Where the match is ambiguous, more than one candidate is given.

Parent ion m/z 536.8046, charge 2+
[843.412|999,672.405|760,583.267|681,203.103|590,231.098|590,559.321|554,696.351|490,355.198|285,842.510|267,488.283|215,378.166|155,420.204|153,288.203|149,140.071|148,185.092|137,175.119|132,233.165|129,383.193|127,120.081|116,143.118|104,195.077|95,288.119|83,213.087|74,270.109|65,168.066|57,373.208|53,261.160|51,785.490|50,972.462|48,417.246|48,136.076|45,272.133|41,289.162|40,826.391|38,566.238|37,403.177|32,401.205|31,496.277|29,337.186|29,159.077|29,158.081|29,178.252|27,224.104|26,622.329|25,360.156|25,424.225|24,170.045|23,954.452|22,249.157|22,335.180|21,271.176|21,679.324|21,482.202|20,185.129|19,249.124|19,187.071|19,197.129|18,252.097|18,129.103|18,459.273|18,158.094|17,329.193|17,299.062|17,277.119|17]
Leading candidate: ETGILAAELR
Probability: 99%
Elemental formula: C46H81N13O16
Calculated mass: 1071.5924 Da
Error: +2.1 ppm
Matched intensity: 47%
Measured neutral mass: 1071.595 Da
Ion assignments:
* 672.405 = y6
* 203.103 = a2
* 231.098 = b2
* 559.321 = y5
* 842.510 = y8
* 488.283 = y4
* 288.203 = y2
* 175.119 = y1
* 383.193 = b4-H2O
* 288.119 = b3
* 213.087 = b2-H2O
* 270.109 = b3-H2O
* 373.208 = a4
* 785.490 = y7
* 417.246 = y3
* 401.205 = b4
* 496.277 = b5-H2O
* 159.077 = int. TG
* 271.176 = y2-NH3
* 185.129 = int. LA
* 158.094 = y1-NH3

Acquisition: This sample is of Moorella thermoacetica ATCC 39073 origin. Experimental condition: strain: ATCC 39073. Protease: trypsin. Which instrument and fragmentation? Orbitrap Fusion Lumos and HCD.